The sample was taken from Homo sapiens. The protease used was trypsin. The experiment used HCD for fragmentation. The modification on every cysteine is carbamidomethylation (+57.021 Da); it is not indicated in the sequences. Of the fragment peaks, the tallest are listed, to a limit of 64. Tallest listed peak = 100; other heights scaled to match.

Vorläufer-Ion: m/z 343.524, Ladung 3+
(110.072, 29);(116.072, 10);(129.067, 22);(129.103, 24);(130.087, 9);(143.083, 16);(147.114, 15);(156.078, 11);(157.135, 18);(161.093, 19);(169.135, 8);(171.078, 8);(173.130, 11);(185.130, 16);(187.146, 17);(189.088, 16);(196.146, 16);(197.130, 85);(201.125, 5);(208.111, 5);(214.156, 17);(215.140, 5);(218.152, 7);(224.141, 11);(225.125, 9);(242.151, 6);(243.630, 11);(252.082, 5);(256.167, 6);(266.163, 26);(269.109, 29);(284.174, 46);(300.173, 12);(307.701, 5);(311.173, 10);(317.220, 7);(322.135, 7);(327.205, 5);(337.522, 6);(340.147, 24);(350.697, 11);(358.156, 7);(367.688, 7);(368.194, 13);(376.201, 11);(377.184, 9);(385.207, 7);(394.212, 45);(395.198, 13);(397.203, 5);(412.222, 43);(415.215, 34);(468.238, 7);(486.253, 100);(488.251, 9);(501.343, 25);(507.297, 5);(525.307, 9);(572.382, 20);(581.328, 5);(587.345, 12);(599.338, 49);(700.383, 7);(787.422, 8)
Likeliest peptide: QISTLAMHK - firm, 99%
Mods: none | Molecular formula: C44H77N13O13S | Theoretical neutral mass: 1027.5485 Da | Backbone bonds with an ion: 7 of 8 | From protein: Zinc finger protein 143 (ZNF143, P52747) | Location: 428-436 | Protein's organism: Homo sapiens | Neutral mass: 1027.550 Da | Stretches of unproven order: Q1-I2
Fragment ions: y1 = 147.11, y2 = 284.17, y3 = 415.22, y3^2+ = 208.11, y4 = 486.25, y4^2+ = 243.63, y5 = 599.34, y5^2+ = 300.17, y6 = 700.38, y6^2+ = 350.70, y7 = 787.42, y7^2+ = 394.21, b2 = 242.15, y1-H2O = 129.10, y1-NH3 = 130.09, y2-H2O = 266.16, y3-H2O = 397.20, y4-H2O = 468.24, y7-H2O^2+ = 385.21, b2-H2O = 224.14, b2-NH3 = 225.13, b3-H2O = 311.17, b4-H2O = 412.22, b5-H2O = 525.31, a2 = 214.16, precursor-H2O^3+ = 337.52, internal LA-CO = 157.14, internal ST-CO = 161.09, internal ST-H2O = 171.08, internal IS-CO = 173.13, internal LA = 185.13, internal TL-CO = 187.15, internal ST = 189.09, internal TL-H2O = 197.13, internal IS = 201.13, internal TL = 215.14, internal MH = 269.11, internal AMH = 340.15, imm H = 110.07